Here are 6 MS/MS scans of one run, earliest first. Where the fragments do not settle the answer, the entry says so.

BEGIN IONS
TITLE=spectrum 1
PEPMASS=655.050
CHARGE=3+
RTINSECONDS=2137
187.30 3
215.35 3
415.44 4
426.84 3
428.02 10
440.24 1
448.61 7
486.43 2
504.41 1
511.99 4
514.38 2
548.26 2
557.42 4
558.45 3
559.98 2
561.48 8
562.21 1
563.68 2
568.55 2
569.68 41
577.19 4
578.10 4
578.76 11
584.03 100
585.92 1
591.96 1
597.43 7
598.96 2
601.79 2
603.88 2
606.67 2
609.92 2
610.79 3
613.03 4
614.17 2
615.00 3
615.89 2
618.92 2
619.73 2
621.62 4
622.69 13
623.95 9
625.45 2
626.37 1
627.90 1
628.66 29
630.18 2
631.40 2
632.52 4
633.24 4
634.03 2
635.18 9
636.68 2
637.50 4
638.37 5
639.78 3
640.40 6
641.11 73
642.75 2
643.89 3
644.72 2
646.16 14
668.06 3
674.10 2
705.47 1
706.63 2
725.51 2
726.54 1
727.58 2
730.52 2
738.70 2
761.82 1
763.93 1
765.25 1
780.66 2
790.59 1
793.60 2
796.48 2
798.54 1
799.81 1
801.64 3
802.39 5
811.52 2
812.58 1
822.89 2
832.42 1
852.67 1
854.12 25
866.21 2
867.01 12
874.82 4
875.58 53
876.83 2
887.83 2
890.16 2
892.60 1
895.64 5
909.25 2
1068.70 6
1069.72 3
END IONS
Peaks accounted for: {"415.44": "y3 +PK[Carbamyl]K", "557.42": "y5 +AA", "628.66": "y6 +A", "727.58": "y7 +V", "895.64": "y9 +PA", "641.11": "y12²⁺ +EEK", "428.02": "y12³⁺", "215.35": "b2 +TI", "811.52": "b7", "1068.70": "b9 +EK", "793.60": "b7-H2O", "187.30": "a2", "812.58": "b7 iso1", "1069.72": "b9 iso1"}
Matches:
1) TIPITREEKPAVAAAPK[Carbamyl]K, probability 60%
2) TIPITREEKPAVAAAPKK[Carbamyl], probability 15%
3) none of these, probability 25%

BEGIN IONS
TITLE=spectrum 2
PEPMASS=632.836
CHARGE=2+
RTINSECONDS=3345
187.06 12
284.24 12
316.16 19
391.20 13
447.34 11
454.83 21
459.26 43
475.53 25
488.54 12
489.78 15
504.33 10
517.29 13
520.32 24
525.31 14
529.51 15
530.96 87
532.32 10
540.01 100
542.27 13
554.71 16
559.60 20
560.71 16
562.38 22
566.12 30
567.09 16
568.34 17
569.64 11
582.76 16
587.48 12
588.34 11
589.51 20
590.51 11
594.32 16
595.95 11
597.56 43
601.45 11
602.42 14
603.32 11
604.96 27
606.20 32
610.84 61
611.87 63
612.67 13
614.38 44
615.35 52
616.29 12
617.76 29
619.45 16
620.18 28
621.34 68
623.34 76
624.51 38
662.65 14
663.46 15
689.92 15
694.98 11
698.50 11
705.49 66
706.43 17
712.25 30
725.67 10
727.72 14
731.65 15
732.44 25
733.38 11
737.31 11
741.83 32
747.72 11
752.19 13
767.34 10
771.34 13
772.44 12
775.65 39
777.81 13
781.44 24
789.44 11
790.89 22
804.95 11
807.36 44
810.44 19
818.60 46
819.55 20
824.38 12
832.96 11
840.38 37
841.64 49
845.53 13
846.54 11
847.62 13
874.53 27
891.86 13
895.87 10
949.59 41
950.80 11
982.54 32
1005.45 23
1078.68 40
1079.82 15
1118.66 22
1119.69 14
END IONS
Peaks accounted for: {"391.20": "y3 +MIK", "520.32": "y4 +E", "705.49": "y5 +K[Carbamidomethyl]", "818.60": "y6 +L", "949.59": "y7 +M", "475.53": "y7²⁺", "1078.68": "y8 +E", "540.01": "y8²⁺", "589.51": "y9²⁺ +V", "187.06": "b2 +SV", "316.16": "b3 +E", "447.34": "b4 +M", "874.53": "b7 +LK[Carbamidomethyl]E", "1005.45": "b8 +M", "1118.66": "b9 +I", "542.27": "b5-H2O", "706.43": "y5 iso1", "819.55": "y6 iso1", "1079.82": "y8 iso1", "1119.69": "b9 iso1"}
Matches:
1) SVEMLK[Carbamidomethyl]EMIK, probability 70%
2) none of these, probability 30%

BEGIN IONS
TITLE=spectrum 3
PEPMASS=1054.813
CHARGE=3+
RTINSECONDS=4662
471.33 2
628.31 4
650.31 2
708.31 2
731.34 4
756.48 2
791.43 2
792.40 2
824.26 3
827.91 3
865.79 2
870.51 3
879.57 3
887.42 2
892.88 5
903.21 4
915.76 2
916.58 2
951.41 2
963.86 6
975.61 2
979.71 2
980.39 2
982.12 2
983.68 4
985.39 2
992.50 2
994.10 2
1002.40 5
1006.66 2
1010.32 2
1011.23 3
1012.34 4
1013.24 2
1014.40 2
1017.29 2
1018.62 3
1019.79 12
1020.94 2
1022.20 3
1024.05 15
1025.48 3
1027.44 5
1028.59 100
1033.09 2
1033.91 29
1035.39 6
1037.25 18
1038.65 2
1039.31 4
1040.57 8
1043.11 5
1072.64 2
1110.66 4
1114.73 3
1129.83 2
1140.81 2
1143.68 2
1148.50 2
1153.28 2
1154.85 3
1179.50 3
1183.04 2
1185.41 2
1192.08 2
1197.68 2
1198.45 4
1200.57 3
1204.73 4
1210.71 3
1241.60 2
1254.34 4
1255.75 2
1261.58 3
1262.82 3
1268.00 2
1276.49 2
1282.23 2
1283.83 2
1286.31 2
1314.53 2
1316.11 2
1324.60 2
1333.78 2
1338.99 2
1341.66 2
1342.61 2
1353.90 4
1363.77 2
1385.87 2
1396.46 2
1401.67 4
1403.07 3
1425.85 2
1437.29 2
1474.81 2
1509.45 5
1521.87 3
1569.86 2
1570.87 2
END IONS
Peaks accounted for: {"756.48": "y6", "870.51": "y7 +N", "1143.68": "y9 +C[Carbamidomethyl]I", "1200.57": "y10 +G", "1401.67": "y12 +SN", "951.41": "y17²⁺", "1261.58": "b10"}
Matches:
1) [Carbamidomethyl]-LTEDEVEKLM[Oxidation]AGQEDSNGC[Carbamidomethyl]INYEAFVK, probability 10%
2) LTED[Carbamidomethyl]EVEKLM[Oxidation]AGQEDSNGC[Carbamidomethyl]INYEAFVK, probability 5%
3) LTE[Carbamidomethyl]DEVEKLM[Oxidation]AGQEDSNGC[Carbamidomethyl]INYEAFVK, probability 5%
4) LTEDE[Carbamidomethyl]VEKLM[Oxidation]AGQEDSNGC[Carbamidomethyl]INYEAFVK, probability 5%
5) none of these, probability 75%

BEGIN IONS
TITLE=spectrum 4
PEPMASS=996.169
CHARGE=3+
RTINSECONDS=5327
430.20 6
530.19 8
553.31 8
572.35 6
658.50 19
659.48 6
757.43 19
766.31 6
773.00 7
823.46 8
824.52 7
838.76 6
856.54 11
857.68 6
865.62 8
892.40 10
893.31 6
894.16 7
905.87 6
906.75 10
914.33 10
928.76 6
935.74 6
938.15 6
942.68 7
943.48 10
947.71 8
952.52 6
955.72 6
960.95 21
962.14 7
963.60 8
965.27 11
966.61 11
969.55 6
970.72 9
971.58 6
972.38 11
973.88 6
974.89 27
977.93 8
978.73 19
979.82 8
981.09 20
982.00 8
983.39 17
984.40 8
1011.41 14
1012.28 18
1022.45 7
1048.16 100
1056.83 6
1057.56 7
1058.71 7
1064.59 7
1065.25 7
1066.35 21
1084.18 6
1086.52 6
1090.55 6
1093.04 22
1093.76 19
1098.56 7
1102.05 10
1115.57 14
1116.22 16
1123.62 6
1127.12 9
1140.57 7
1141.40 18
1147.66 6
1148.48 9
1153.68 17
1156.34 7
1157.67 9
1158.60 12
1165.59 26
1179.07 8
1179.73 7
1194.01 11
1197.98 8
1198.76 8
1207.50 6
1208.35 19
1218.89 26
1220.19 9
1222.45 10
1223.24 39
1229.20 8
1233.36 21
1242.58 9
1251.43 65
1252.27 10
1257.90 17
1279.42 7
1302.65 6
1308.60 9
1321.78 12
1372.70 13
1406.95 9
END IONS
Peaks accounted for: {"530.19": "y6", "658.50": "y8 +GA", "757.43": "y9 +V", "856.54": "y10 +V", "955.72": "y11 +V", "1011.41": "y20²⁺", "1093.04": "y21²⁺ +Y", "1251.43": "y24²⁺ +STQ", "965.27": "b9", "981.09": "b17²⁺", "1066.35": "b19²⁺ +AV", "1115.57": "b20²⁺ +V", "1194.01": "b22²⁺ +VG", "1229.20": "b23²⁺ +A", "1257.90": "b24²⁺ +G", "1321.78": "b26²⁺ +GA", "1406.95": "b28²⁺ +GL", "1123.62": "y13-H2O", "1220.19": "b23-H2O²⁺", "659.48": "y8 iso1", "857.68": "y10 iso1"}
Matches:
1) VSDAISTQYPVVDH[Carbamidomethyl]EFDAVVVGAGGAGLR, probability 15%
2) [Carbamidomethyl]-VSDAISTQYPVVDHEFDAVVVGAGGAGLR, probability 15%
3) VSD[Carbamidomethyl]AISTQYPVVDHEFDAVVVGAGGAGLR, probability 15%
4) VSDAISTQYPVVD[Carbamidomethyl]HEFDAVVVGAGGAGLR, probability 10%
5) none of these, probability 45%

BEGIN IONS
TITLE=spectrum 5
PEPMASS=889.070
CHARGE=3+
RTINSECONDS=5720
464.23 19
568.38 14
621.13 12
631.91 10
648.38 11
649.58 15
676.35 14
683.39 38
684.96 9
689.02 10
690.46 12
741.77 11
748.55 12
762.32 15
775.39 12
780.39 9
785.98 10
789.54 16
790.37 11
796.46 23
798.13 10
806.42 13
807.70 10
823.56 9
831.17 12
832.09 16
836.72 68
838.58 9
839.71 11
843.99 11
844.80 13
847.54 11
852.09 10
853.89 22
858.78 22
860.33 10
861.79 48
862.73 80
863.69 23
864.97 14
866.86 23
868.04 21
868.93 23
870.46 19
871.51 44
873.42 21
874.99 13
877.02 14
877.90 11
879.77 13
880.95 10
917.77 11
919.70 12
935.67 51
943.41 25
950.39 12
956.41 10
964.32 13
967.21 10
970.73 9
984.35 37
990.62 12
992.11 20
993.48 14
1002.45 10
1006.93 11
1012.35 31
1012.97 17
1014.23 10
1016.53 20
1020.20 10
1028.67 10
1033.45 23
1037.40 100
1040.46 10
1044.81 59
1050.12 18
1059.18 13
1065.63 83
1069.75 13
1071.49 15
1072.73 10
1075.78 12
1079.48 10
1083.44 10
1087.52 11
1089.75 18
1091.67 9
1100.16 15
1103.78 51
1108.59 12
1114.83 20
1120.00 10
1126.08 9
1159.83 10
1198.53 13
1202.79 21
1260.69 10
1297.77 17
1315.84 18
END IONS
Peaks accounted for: {"568.38": "y4", "683.39": "y5 +D", "796.46": "y6 +L", "943.41": "y7 +F", "1071.49": "y8 +Q", "862.73": "y13²⁺", "1297.77": "y21²⁺", "1089.75": "b10", "689.02": "b12²⁺ +D[Carbamidomethyl]D", "798.13": "b14²⁺ +FA", "935.67": "b16²⁺ +QF", "992.11": "b17²⁺ +L", "1100.16": "b19²⁺ +DT"}
Matches:
1) ATAEQLKTVM[Oxidation]D[Carbamidomethyl]DFAQFLDTC[Carbamidomethyl]C[Carbamidomethyl]K, probability 25%
2) ATAEQLKTVM[Oxidation]DD[Carbamidomethyl]FAQFLDTC[Carbamidomethyl]C[Carbamidomethyl]K, probability 25%
3) ATAEQLK[Carbamidomethyl]TVM[Oxidation]DDFAQFLDTC[Carbamidomethyl]C[Carbamidomethyl]K, probability 10%
4) [Carbamidomethyl]-ATAEQLKTVM[Oxidation]DDFAQFLDTC[Carbamidomethyl]C[Carbamidomethyl]K, probability 10%
5) none of these, probability 30%

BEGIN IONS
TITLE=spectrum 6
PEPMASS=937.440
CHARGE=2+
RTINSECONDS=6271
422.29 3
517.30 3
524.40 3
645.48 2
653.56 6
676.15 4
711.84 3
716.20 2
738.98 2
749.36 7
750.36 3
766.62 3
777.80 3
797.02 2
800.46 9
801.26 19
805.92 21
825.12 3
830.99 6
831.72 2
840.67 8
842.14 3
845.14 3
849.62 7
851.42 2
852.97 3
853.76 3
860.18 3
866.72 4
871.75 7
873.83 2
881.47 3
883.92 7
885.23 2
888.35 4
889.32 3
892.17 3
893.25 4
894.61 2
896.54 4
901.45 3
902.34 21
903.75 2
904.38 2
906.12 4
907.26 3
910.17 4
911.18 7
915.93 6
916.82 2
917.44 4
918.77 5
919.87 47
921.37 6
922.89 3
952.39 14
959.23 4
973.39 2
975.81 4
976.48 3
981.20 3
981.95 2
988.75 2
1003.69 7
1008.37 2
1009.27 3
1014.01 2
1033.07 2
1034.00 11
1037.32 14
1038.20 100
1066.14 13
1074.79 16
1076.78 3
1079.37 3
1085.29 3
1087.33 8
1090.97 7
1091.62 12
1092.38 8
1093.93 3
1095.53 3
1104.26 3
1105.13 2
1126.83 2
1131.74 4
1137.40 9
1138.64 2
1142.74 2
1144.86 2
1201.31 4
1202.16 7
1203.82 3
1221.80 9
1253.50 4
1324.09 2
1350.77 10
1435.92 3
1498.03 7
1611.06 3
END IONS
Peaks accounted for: none made
Matches: unknown

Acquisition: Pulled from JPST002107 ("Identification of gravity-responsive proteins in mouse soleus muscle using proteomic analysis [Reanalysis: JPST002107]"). The biological source of the sample is Mus musculus. For digestion, trypsin was used. Source instrument: LTQ Orbitrap Elite. Fragments were measured at unit resolution, so match them within 0.5 m/z.